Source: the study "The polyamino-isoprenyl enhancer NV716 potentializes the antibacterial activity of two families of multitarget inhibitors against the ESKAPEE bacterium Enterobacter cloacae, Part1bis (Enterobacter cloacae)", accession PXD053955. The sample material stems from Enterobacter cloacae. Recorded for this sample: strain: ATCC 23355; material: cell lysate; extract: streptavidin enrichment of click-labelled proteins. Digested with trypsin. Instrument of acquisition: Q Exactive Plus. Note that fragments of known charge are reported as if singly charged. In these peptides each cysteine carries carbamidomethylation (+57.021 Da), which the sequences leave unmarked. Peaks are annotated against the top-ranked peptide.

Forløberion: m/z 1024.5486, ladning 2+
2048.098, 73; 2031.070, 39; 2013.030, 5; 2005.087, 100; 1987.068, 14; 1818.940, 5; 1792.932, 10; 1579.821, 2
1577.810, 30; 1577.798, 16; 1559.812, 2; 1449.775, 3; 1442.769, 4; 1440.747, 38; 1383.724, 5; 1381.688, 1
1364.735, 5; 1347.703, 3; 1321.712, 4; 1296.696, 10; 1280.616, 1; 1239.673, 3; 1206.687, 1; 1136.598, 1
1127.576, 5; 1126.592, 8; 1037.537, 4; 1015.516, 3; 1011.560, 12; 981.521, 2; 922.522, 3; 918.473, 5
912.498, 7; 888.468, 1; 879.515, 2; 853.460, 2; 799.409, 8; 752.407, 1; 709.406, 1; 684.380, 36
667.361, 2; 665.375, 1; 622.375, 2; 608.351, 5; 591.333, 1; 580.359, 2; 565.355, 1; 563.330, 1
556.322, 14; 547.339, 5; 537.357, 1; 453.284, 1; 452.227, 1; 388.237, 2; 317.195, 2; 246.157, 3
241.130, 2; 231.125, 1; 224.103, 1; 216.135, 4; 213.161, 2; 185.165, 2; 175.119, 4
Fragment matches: 175.119 is y1 +R | 246.157 is y2 +A | 317.195 is y3 +A | 556.322 is y6 +PAA | 684.380 is y7 +Q | 799.409 is y8 +D | 912.498 is y9 +I | 1011.560 is y10 +V | 1126.592 is y11 +D | 1239.673 is y12 +I | 1296.696 is y13 +G | 1383.724 is y14 +S | 1440.747 is y15 +G | 1577.798 is y16 +H | 918.473 is y18++ +SK(carb) | 213.161 is b2 +VI | 608.351 is b5 +SK(carb)H | 665.375 is b6 +G | 752.407 is b7 +S | 922.522 is b9 +GI | 1037.537 is b10 +D | 1136.598 is b11 +V | 1364.735 is b13 +ID | 667.361 is y7-NH3 | 1559.812 is y16-H2O | 453.284 is b4-H2O | 591.333 is b5-NH3 | 1347.703 is b13-NH3 | 185.165 is a2 | 580.359 is a5 | 2048.098 is prec
Top candidate: VISK(carb)HGSGIDVIDQPAAAAR
Confidence: more likely than not, 75%
Lower-ranked matches: (carb)-VISKHGSGIDVIDQPAAAAR (less likely, 10%)
Too few site-determining ions to place the modification firmly.
Species: Enterobacter cloacae
Precursor neutral mass: 2047.083 Da